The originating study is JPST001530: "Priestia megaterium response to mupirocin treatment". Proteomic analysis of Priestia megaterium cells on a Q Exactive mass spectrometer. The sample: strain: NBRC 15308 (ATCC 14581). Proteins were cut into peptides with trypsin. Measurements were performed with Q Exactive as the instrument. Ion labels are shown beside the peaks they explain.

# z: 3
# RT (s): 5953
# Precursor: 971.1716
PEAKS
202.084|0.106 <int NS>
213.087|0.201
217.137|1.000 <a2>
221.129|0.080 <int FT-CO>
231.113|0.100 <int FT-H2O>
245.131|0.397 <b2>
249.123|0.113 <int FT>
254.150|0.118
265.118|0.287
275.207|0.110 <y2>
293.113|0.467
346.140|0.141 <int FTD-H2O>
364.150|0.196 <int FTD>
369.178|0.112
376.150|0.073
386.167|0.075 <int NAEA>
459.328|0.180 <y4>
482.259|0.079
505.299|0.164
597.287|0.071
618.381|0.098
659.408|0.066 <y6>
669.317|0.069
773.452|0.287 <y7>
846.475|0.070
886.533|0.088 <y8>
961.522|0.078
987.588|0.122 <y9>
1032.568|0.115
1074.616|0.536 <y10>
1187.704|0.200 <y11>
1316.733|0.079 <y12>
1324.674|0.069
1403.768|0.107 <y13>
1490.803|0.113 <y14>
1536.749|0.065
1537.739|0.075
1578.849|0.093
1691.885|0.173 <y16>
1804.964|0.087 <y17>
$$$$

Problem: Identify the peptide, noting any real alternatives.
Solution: MIFTDLDGTLLNSSSEISTINAEAIKK
Confidence: 99%

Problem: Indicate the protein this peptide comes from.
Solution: Cof-type HAD-IIB family hydrolase (BG04_397, A0A0B6A6U3), residues 3 to 29.

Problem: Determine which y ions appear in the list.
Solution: y2, y4, y6, y7, y8, y9, y10, y11, y12, y13, y14, y16 and y17.